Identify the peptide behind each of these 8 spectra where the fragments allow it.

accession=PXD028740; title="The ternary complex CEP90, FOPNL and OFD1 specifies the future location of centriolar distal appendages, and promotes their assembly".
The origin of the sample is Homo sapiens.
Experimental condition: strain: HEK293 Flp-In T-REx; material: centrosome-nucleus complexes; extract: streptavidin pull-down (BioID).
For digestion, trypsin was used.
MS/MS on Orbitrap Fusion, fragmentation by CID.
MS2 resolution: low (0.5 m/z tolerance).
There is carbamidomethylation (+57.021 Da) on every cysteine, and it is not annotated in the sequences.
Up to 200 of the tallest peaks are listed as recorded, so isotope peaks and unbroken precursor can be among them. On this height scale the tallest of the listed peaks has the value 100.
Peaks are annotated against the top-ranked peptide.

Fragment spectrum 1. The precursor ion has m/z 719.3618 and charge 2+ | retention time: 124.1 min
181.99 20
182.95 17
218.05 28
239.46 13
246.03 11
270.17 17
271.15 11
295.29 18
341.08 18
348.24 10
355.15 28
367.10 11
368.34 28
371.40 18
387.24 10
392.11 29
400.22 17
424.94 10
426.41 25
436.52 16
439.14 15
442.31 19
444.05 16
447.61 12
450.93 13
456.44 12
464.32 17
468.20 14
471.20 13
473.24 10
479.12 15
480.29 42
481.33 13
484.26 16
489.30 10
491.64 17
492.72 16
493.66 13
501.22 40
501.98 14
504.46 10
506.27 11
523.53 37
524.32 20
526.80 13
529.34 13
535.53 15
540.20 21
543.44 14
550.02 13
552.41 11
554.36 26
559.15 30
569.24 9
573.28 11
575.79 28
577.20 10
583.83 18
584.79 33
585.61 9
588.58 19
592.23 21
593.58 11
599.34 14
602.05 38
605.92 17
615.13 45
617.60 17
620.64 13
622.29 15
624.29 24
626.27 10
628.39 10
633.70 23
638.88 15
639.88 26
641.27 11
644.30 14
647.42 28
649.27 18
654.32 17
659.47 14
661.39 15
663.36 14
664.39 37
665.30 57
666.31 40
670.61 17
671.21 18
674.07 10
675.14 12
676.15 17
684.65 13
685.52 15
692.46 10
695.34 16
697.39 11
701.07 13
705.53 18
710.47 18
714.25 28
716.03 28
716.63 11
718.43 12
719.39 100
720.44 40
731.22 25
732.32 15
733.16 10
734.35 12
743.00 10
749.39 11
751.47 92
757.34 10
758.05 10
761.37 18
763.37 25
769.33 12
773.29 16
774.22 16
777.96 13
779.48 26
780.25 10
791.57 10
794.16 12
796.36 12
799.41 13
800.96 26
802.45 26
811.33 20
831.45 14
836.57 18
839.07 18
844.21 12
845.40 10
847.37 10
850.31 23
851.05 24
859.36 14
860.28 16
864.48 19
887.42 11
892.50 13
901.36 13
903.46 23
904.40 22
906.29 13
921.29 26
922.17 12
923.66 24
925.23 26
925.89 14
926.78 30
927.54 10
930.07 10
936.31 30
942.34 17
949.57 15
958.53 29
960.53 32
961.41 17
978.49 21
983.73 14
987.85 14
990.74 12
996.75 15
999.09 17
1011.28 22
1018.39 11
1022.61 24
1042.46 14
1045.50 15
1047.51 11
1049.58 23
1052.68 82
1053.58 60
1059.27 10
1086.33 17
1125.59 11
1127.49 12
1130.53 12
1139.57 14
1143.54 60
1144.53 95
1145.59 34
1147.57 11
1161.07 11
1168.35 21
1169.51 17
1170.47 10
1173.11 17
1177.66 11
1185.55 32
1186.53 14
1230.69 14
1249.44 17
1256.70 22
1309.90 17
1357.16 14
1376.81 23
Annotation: y1 181.99, y2 295.29, y7 773.29, y8 901.36, y9 958.53, b3 270.17, b4 367.10, b5 480.29, b7 665.30, b9 779.48, b12 1143.54, b13 1256.70, b9-H2O 761.37, p-H2O++ 710.47, b5 iso1 481.33
Peptide call: VGLPIGQGGFGCIY
Match probability: 65%
Other candidates: something else, 35%
Neutral mass: 1436.709 Da

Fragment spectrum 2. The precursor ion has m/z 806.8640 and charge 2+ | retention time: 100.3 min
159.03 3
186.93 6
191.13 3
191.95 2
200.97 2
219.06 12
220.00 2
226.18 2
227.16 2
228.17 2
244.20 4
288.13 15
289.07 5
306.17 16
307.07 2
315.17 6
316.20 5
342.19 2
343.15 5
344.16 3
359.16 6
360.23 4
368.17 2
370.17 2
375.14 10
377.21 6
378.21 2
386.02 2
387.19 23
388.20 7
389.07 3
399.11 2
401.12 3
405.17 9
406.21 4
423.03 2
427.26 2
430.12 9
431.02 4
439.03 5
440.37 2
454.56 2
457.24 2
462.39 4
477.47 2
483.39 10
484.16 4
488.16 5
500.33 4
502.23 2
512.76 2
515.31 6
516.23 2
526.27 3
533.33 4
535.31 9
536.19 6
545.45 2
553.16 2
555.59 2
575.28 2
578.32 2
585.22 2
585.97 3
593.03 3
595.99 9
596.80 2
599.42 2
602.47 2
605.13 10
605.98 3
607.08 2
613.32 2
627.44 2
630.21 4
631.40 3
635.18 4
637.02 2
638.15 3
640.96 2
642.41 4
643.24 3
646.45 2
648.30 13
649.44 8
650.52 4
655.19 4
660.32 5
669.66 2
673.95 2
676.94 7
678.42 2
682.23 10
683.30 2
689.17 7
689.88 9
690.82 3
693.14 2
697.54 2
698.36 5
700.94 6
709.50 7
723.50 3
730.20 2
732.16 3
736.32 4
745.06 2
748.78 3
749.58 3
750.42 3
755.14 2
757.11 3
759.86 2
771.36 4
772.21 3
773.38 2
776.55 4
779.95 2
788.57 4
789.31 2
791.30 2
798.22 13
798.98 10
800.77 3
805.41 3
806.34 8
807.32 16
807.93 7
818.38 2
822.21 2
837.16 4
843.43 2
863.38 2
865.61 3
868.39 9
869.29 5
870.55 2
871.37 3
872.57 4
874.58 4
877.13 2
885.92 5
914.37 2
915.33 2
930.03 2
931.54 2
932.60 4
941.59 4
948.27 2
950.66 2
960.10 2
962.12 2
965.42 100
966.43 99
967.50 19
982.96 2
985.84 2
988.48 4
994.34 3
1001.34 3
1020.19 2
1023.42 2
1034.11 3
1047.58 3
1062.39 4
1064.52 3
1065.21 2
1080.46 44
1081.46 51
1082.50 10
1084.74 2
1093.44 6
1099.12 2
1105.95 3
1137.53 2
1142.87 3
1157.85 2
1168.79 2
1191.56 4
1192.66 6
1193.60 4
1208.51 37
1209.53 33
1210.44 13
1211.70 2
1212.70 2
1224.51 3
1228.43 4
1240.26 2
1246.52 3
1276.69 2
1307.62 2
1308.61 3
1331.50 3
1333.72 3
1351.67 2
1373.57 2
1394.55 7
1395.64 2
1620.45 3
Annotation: y3 375.14, y4 535.31, y5 682.23, y6 868.39, y7 965.42, y7++ 483.39, y8 1080.46, y9 1208.51, y9++ 605.13, y11 1394.55, b2 219.06, b3 306.17, b4 405.17, b5 533.33, b6 648.30, y8-H2O 1062.39, y9-H2O++ 595.99, b3-H2O 288.13, b4-H2O 387.19, b5-H2O 515.31, b8-NH3 914.37, a2 191.13, a4 377.21, immonium W 159.03, b4-H2O iso1 388.20, y5 iso1 683.30, y6 iso1 869.29, b8-NH3 iso1 915.33, y9 iso1 1209.53, y11 iso1 1395.64
Peptide call: AFSVQDPWFCEAR
Match probability: 99%
Other candidates: none
Mods: only the fixed ones | Precursor error: -0.4 ppm | Protein match: Lysine-rich nucleolar protein 1 (KNOP1, Q1ED39) | Neutral mass: 1611.713 Da

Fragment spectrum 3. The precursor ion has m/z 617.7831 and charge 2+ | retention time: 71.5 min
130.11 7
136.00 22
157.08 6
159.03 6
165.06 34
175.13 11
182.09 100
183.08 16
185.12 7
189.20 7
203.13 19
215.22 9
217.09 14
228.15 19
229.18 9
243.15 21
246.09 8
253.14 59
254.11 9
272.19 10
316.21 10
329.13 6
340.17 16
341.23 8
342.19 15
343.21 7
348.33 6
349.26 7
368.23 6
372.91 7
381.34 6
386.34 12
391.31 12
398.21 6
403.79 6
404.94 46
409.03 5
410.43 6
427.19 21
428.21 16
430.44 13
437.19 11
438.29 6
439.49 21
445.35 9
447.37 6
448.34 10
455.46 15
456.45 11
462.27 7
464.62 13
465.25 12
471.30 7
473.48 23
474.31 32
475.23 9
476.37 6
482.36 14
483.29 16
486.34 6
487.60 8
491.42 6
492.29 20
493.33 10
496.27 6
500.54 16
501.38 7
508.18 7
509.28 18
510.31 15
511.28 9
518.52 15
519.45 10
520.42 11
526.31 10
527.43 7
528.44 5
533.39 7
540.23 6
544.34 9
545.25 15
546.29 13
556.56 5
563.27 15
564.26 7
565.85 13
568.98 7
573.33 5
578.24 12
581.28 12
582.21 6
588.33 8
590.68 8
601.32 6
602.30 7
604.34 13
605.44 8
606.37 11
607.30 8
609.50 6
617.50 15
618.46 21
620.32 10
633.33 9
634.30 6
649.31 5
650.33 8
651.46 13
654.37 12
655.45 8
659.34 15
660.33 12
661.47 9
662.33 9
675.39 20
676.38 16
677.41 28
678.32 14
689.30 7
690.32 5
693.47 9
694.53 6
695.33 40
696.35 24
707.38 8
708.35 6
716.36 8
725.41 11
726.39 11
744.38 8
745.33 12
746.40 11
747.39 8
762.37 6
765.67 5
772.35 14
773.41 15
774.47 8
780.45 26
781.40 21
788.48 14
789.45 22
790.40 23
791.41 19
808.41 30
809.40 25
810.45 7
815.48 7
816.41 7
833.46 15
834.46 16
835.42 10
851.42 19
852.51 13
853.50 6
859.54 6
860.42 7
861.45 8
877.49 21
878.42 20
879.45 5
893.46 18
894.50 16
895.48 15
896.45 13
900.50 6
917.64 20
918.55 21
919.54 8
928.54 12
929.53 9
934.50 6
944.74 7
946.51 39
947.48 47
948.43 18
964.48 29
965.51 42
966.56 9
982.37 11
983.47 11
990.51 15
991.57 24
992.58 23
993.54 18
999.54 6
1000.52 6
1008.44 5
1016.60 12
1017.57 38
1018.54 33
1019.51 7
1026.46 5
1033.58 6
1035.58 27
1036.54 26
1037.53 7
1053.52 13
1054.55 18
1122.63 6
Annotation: y1 182.09, y2 253.14, y3 340.17, y4 427.19, y5 540.23, y7 654.37, y8 725.41, b2 203.13, b6 581.28, b8 695.33, b9 808.41, b11 982.37, b12 1053.52, b2-H2O 185.12, b3-H2O 272.19, b4-H2O 329.13, b5-H2O 492.29, b6-H2O 563.27, b7-H2O 620.32, b9-H2O 790.40, b11-H2O 964.48, a2 175.13, immonium Y 136.00, b6-H2O iso1 564.26
Peptide call: TTSGYAGGLSSAY
Match probability: 99%
Other candidates: none
Mods: none | Precursor error: +0.2 ppm | Protein match: Keratin, type II cytoskeletal 8 (KRT8, P05787) | Neutral mass: 1233.552 Da

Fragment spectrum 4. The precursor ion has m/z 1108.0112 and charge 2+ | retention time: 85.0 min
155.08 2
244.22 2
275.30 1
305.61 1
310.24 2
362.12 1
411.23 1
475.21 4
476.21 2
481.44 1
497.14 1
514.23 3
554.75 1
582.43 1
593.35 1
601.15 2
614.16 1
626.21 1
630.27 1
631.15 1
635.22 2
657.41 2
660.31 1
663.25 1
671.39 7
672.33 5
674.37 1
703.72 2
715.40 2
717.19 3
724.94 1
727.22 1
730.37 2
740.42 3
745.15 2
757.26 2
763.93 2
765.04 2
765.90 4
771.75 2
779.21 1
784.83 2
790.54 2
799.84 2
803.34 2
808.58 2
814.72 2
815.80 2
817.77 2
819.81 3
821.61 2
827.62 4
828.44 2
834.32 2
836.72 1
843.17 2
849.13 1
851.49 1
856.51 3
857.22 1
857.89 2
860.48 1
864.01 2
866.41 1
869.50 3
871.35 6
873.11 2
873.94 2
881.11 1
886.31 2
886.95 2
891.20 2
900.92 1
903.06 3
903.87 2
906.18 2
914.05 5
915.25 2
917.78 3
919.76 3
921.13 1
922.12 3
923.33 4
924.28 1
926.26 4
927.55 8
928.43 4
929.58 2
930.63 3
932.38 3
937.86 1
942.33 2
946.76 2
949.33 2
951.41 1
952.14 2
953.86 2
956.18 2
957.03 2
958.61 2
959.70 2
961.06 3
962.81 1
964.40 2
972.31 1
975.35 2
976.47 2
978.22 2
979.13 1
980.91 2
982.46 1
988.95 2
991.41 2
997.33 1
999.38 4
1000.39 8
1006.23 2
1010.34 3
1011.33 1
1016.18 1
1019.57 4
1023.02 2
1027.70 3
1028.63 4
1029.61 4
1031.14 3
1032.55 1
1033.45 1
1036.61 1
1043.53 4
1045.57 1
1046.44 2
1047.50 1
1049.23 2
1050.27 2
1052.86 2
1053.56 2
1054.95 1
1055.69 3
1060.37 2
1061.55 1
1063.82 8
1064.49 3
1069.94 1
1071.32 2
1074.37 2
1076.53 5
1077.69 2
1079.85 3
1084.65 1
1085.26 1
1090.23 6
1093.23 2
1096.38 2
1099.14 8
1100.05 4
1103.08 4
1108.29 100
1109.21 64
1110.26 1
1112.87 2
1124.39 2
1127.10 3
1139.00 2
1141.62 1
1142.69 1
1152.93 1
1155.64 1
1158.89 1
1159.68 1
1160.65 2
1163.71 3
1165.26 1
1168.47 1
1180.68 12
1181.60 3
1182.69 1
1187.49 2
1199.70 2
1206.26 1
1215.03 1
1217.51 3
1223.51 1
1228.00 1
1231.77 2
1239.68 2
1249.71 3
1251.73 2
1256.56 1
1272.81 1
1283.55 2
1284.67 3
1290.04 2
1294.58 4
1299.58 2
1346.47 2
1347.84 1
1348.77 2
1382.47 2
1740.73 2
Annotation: y5 362.12, y6 475.21, y8 671.39, y10 869.50, y13 1283.55, b2 155.08, b5 514.23, b6 601.15, b8 803.34, b9 932.38, b11 1217.51, b12 1346.47, b16 1740.73, b17++ 927.55, b21++ 1063.82, b10-H2O 1043.53, a7 660.31, a10 1033.45, p-H2O++ 1099.14
Peptide call: GPPDFSSDEEREPTPVLGSGAA
Match probability: 99%
Other candidates: none
Mods: none | Precursor error: +0.1 ppm | Protein match: Lamina-associated polypeptide 2, isoform alpha (TMPO, P42166) | Neutral mass: 2214.008 Da

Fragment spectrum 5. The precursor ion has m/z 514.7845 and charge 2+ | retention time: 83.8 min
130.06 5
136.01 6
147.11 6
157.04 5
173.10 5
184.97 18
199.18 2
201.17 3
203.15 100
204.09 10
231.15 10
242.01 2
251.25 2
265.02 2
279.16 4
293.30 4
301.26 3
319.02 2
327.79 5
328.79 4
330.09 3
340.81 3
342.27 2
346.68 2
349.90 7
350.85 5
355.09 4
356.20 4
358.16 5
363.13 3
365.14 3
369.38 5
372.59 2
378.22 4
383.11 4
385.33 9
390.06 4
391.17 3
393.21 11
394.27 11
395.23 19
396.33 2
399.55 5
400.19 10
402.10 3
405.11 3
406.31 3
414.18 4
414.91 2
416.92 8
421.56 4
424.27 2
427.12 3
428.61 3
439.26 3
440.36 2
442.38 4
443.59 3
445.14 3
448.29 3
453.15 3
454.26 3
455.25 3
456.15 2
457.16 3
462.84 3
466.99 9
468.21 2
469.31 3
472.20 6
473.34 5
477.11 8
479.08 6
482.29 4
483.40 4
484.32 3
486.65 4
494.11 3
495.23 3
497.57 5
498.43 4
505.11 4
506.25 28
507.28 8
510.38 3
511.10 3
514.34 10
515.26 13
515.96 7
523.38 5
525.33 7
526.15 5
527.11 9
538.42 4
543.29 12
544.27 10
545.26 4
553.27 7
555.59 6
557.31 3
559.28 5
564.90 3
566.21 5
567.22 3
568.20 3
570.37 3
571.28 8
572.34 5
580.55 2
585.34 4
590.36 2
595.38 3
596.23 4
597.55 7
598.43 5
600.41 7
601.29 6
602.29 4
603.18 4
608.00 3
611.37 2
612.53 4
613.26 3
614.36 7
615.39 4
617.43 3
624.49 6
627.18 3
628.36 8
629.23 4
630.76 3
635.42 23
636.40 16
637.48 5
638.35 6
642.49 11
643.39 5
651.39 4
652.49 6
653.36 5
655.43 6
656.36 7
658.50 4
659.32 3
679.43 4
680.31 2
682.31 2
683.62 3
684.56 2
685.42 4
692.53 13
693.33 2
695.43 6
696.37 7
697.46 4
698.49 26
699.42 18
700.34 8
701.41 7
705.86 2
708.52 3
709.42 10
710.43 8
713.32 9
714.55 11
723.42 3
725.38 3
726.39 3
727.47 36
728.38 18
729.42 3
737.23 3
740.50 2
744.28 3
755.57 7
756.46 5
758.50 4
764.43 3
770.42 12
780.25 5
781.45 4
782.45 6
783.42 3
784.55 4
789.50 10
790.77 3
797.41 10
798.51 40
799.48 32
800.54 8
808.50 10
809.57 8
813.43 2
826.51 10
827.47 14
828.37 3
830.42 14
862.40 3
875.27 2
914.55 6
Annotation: y2 203.15, b4 385.33, b7 656.36, b8 727.47, b9 826.51, b8-H2O 709.42, b9-H2O 808.50, a7 628.36, a9 798.51, y6 or b6 543.29, b8 iso1 728.38
Peptide call: ALAETGIAVPS
Match probability: 98%
Other candidates: none
Mods: none | Precursor error: -0.5 ppm | Protein match: Arginine/serine-rich coiled-coil protein 2 (RSRC2, Q7L4I2) | Neutral mass: 1027.554 Da

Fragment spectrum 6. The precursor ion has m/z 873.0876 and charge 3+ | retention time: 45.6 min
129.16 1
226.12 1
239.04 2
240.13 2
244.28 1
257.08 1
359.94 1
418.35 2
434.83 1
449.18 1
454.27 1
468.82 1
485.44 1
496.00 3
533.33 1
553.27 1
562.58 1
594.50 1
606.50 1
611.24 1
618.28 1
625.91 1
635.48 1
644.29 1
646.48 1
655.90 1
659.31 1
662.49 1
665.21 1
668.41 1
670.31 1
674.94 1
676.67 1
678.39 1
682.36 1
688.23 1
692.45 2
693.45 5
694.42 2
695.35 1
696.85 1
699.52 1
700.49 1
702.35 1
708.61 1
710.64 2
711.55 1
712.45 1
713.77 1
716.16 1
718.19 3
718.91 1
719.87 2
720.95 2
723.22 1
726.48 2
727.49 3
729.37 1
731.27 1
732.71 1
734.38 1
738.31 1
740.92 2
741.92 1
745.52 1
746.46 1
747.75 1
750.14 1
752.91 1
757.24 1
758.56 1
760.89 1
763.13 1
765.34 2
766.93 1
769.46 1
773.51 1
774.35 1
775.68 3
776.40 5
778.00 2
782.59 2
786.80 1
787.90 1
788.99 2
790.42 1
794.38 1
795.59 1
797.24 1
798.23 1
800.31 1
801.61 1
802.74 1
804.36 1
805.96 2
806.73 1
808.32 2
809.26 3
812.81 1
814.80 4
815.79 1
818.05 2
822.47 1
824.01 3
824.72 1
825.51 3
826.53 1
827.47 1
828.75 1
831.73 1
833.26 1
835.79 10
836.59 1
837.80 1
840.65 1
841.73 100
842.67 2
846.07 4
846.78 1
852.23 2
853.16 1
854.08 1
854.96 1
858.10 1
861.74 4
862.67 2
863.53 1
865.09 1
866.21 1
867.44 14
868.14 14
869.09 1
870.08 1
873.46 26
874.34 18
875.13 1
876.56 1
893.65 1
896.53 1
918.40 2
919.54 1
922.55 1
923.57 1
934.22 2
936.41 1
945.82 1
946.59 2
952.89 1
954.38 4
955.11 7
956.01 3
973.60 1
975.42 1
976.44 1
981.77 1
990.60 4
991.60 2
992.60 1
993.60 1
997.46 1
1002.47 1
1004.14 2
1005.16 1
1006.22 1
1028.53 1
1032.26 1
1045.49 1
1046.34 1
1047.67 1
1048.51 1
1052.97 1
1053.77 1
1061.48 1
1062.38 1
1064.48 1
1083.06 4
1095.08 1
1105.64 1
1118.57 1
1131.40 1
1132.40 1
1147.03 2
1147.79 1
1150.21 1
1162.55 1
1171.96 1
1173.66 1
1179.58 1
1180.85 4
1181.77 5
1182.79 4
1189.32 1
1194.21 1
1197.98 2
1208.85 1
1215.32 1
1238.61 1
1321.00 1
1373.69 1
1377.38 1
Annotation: y9 990.60, y9++ 496.00, y15++ 841.73, b2-NH3 240.13, p-H2O+++ 867.44, y9 iso1 991.60
Peptide call: QKPQEVPQEN[Deamidated]GM[Oxidation]EDPSISFSKPK
Match probability: 65%
Other candidates: QKPQEVPQ[Deamidated]ENGM[Oxidation]EDPSISFSKPK, 15%; something else, 20%
The site of the modification is ambiguous.
Protein match: Nucleolar protein 56 (NOP56, O00567) | Neutral mass: 2616.241 Da

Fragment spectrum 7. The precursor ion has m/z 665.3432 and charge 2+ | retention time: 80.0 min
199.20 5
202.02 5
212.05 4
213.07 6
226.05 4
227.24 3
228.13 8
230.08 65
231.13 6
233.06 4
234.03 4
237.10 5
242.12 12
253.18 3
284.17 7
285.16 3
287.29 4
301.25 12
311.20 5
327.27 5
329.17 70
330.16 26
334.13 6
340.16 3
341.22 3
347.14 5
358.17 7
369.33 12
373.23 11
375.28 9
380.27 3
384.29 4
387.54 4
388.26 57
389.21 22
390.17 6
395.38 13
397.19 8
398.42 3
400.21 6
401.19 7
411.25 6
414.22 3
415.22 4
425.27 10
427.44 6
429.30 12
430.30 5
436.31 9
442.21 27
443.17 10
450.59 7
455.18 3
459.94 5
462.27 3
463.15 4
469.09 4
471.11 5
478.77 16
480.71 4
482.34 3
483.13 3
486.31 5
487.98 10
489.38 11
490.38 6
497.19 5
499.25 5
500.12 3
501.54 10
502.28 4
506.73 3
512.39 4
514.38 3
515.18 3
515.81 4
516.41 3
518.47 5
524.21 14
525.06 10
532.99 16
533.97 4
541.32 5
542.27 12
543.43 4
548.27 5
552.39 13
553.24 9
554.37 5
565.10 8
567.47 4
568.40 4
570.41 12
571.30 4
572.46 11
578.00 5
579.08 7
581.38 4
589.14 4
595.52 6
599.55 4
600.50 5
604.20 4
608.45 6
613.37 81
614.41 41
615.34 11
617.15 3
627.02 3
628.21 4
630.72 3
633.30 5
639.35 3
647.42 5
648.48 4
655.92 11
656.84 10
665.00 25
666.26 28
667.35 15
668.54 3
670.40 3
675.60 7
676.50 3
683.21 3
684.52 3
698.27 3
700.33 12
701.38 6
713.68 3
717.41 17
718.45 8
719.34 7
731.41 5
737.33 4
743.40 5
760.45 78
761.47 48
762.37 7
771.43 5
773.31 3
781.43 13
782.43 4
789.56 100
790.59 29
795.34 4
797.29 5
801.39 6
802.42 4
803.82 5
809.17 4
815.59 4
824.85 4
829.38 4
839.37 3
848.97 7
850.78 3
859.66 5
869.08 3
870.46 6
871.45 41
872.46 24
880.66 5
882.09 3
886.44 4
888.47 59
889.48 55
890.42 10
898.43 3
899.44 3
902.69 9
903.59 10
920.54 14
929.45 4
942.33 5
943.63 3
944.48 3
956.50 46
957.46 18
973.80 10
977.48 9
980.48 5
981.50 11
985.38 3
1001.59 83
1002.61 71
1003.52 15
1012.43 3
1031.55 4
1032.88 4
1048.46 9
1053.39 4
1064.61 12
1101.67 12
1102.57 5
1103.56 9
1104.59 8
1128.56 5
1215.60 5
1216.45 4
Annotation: y4 388.26, y6 613.37, y7 760.45, y8 888.47, y9 1001.59, y9++ 501.54, b2 230.08, b3 329.17, b4 442.21, b5 570.41, b6 717.41, y8-H2O 870.46, y8-NH3 871.45, b2-H2O 212.05, b2-NH3 213.07, b3-H2O 311.20, b4-NH3 425.27, b5-H2O 552.39, b6-NH3 700.33, a3 301.25, a4 414.22, b4 iso1 443.17, b5 iso1 571.30, y6 iso1 614.41, b6-NH3 iso1 701.38, b6 iso1 718.45, y7 iso1 761.47, y8-NH3 iso1 872.46
Peptide call: NN[Deamidated]VLQFPQPGSK
Match probability: 85%
Other candidates: N[Deamidated]NVLQFPQPGSK, 10%
The site of the modification is ambiguous.
Mods: deamidation on N2 | Precursor error: -0.5 ppm | Protein match: Transcription initiation factor TFIID subunit 3 (TAF3, Q5VWG9) | Neutral mass: 1328.672 Da

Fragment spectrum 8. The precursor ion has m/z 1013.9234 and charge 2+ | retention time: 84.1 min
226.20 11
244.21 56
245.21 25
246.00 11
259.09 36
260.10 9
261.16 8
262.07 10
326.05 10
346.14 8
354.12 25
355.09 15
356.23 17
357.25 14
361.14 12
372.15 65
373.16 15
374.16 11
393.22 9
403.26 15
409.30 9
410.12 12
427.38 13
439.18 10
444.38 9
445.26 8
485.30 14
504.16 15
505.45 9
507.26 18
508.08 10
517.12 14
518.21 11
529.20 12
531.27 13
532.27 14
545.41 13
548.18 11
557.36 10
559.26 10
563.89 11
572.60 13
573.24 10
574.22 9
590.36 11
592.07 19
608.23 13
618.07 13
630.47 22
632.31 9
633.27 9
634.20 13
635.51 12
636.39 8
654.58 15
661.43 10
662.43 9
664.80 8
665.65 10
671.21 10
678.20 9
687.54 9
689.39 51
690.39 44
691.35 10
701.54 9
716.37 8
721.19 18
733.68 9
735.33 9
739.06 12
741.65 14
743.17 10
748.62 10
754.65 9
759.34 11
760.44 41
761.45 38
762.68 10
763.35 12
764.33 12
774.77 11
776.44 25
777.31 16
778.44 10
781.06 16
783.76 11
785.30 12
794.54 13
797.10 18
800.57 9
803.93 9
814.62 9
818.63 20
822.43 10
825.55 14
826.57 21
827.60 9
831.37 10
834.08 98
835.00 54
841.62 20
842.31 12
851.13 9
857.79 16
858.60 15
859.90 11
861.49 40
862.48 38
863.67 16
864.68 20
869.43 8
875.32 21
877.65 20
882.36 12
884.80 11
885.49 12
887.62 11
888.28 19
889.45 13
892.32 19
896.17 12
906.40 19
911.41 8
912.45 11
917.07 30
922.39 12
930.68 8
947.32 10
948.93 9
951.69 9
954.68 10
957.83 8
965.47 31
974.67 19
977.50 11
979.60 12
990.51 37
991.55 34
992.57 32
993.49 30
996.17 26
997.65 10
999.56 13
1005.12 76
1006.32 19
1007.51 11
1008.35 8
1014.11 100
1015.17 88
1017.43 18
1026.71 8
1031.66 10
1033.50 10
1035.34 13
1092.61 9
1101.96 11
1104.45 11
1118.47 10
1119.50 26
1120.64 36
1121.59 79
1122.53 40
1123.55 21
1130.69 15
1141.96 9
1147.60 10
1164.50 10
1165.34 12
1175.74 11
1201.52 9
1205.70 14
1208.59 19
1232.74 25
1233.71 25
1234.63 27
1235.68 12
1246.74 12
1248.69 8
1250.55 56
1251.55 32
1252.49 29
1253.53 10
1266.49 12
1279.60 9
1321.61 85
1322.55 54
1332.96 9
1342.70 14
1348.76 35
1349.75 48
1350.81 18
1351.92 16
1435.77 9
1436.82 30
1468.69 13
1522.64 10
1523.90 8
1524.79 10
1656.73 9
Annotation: y2 262.07, y3 393.22, y4 507.26, y5 635.51, y9 1121.59, y10 1250.55, y11 1321.61, y12 1468.69, y14++ 834.08, b3 361.14, b5 559.26, b8 906.40, b11 1279.60, b6-NH3 689.39, b7-H2O 759.34, a5 531.27, p-H2O++ 1005.12, y9 iso1 1122.53, y10 iso1 1251.55, y11 iso1 1322.55
Peptide call: MDNPTFAEDEELQNMDK
Match probability: 99%
Other candidates: none
Mods: none | Precursor error: +1.3 ppm | Protein match: Pre-mRNA-processing factor 40 homolog A (PRPF40A, O75400) | Neutral mass: 2025.832 Da